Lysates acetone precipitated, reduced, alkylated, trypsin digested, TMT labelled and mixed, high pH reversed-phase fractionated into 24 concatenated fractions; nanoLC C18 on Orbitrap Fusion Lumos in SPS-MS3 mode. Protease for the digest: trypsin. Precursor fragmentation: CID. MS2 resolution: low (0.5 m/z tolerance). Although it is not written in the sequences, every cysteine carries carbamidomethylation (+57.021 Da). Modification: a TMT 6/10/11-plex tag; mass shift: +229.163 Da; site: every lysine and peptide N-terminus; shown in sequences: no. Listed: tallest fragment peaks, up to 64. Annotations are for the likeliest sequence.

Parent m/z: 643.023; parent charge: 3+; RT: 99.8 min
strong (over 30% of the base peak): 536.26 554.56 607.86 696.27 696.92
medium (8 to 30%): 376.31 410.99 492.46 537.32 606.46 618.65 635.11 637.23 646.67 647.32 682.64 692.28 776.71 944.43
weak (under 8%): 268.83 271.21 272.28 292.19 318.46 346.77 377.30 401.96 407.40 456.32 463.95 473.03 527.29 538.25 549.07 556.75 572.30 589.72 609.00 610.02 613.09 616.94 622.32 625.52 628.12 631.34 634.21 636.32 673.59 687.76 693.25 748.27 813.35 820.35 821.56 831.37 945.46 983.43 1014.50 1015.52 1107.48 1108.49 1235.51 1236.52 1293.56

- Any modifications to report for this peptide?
  Nope.

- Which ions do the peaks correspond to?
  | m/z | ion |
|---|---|
| 346.77 | y(4)^2+ |
| 376.31 | y(1) |
| 377.30 | y(1) iso1 |
| 410.99 | y(5)^2+ |
| 492.46 | y(6)^2+ |
| 527.29 | b(3) |
| 536.26 | y(2) |
| 537.32 | y(2) iso1 |
| 554.56 | b(8)^2+ |
| 618.65 | b(9)^2+ |
| 635.11 | y(3) |
| 637.23 | prec-H2O^3+ |
| 647.32 | b(10)^2+ |
| 692.28 | y(4) |
| 693.25 | y(4) iso1 |
| 696.27 | b(11)^2+ |
| 776.71 | b(12)^2+ |
| 820.35 | y(5) |
| 831.37 | b(6) |
| 944.43 | b(7) |
| 945.46 | b(7) iso1 |
| 983.43 | y(6) |
| 1107.48 | b(8) |
| 1108.49 | b(8) iso1 |

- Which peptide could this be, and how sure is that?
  {"LLACGSLYQGVCK": "99%"}